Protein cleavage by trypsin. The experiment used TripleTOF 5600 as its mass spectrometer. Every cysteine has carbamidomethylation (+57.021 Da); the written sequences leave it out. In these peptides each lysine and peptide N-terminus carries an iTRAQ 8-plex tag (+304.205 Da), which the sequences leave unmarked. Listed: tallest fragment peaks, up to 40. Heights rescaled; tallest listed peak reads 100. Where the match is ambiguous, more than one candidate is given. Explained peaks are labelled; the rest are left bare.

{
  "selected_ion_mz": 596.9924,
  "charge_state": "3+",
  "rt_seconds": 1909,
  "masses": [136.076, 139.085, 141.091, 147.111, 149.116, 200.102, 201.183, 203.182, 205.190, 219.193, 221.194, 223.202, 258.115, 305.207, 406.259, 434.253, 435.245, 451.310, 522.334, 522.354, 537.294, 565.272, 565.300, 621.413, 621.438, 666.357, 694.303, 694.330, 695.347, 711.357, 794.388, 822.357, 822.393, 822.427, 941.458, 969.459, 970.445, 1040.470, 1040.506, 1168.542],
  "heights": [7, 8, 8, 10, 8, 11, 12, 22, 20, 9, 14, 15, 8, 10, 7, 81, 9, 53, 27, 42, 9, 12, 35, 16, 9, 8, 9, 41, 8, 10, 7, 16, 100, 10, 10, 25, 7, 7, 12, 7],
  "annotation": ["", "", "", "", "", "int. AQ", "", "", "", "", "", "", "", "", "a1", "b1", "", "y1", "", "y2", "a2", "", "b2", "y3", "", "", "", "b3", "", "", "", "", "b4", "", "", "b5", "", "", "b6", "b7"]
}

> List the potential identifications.
EMEQFAQVAK
Estimated confidence: 99%
Alternative assignments: none found

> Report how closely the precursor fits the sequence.
From the calculated m/z, 596.9973, an error of -8.2 ppm follows.

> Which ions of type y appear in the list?
y1, y2 and y3.

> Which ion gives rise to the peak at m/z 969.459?
m/z 969.459 is assigned as b5, that is, the first 5 residues (EMEQF), charge 1+.

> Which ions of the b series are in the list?
b1, b2, b3, b4, b5, b6 and b7.